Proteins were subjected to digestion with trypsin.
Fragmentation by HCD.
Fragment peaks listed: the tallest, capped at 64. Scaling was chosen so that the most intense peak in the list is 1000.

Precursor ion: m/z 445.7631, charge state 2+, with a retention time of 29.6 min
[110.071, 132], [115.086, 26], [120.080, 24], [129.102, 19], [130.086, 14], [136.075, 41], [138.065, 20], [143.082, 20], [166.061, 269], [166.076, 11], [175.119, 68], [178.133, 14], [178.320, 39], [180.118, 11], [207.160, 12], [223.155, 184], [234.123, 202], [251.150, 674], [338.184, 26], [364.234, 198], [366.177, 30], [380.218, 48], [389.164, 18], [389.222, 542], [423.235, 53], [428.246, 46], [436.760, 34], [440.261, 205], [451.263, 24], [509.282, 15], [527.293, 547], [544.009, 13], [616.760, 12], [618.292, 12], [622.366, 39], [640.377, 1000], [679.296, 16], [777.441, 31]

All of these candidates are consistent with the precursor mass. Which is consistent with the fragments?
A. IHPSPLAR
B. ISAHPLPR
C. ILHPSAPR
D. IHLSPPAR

The answer is D.

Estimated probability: 99%
Peaks accounted for: {"y1": 175.119, "y4": 440.261, "y5": 527.293, "y6": 640.377, "y7": 777.441, "y7 2+": 389.222, "b2": 251.150, "b3": 364.234, "b4": 451.263, "y4-NH3": 423.235, "y5-H2O": 509.282, "y6-H2O": 622.366, "y7-H2O 2+": 380.218, "a2": 223.155, "parent-H2O 2+": 436.760, "internal HLS": 338.184, "immonium H": 110.071}